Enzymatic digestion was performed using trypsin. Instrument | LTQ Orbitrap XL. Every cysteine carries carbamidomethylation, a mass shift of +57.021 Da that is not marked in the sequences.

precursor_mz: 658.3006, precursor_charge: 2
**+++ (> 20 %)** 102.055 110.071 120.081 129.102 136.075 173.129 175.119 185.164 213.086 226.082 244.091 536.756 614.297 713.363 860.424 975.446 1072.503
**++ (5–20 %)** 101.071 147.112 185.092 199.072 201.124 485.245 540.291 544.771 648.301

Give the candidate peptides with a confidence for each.
#1 ENPDFVEYFR | 99%

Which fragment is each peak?
y1 at 175.119, y3 at 485.245, y4 at 614.297, y5 at 713.363, y6 at 860.424, y7 at 975.446, y8 at 1072.503, y8^2+ at 536.756, b2 at 244.091, b2-H2O at 226.082, a1 at 102.055, int PD-CO at 185.092, int PD at 213.086, imm(F) at 120.081, imm(Y) at 136.075

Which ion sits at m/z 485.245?
The annotation at m/z 485.245 is y3, which stands for the last 3 residues (YFR), charge 1+.

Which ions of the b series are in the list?
b2.

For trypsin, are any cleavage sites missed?
None present.

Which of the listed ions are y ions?
y1, y3, y4, y5, y6, y7 and y8.